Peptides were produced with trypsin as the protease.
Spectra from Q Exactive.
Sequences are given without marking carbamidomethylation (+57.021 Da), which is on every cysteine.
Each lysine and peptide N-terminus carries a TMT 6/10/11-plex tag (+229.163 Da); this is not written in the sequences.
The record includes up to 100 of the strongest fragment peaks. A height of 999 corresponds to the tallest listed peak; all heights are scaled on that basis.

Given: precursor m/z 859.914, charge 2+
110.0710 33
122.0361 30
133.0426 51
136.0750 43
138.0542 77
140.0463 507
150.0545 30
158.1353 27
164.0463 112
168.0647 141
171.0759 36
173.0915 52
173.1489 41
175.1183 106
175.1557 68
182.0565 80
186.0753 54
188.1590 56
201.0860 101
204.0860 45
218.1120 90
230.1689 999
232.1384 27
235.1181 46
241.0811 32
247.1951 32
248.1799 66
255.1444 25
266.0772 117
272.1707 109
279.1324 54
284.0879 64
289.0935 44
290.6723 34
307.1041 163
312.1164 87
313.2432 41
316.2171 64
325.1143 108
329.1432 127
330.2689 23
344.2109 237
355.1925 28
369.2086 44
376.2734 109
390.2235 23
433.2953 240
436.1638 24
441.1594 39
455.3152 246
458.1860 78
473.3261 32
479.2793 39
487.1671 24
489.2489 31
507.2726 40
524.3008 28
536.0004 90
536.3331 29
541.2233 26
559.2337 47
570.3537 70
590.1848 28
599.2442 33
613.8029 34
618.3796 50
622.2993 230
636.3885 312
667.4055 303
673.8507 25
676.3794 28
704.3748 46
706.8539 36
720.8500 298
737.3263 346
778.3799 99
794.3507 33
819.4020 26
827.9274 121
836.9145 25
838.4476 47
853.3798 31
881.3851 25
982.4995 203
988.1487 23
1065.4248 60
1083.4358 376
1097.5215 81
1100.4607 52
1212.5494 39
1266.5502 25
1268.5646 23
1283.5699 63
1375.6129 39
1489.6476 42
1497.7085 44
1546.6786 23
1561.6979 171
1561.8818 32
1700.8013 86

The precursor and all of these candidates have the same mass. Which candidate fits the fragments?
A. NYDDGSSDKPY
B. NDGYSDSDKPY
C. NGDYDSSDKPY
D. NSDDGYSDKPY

The answer is A. Matches (b and y ions) = 15 for A, 8 for B, 9 for C and 8 for D.

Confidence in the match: secure, 99%
Annotation: 279.1324 is y2+, 636.3885 is y3+, 838.4476 is y5+, 982.4995 is y7+, 1097.5215 is y8+, 1212.5494 is y9+, 1375.6129 is y10+, 344.2109 is b1+, 507.2726 is b2+, 622.2993 is b3+, 737.3263 is b4+, 794.3507 is b5+, 881.3851 is b6+, 1083.4358 is b8+, 720.8500 is b9++, 618.3796 is y3-H2O+, 1065.4248 is b8-H2O+, 316.2171 is a1+, 479.2793 is a2+, 853.3798 is a6+, 136.0750 is imm Y, 230.1689 is cleaved tag